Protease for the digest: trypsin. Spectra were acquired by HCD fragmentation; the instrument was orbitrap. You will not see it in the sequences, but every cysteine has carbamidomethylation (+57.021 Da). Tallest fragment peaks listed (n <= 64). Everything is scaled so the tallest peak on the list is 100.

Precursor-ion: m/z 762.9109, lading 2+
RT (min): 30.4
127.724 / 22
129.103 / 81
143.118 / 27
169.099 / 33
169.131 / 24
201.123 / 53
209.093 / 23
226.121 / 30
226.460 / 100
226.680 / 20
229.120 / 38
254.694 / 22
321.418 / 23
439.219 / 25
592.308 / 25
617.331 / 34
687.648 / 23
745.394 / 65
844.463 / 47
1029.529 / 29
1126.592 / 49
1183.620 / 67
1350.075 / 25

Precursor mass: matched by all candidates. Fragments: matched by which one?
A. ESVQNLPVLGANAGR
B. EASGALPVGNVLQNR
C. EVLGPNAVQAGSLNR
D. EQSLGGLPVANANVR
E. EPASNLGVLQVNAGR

EVLGPNAVQAGSLNR, listed as C. For the b and y ions, the match counts are 0 for A, 0 for B, 8 for C, 0 for D and 0 for E.

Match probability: 99%
Peak labels: [(201.123, "a_2"), (229.120, "b_2"), (592.308, "y_12(2+)"), (617.331, "y_6"), (745.394, "y_7"), (844.463, "y_8"), (1029.529, "y_10"), (1126.592, "y_11"), (1183.620, "y_12")]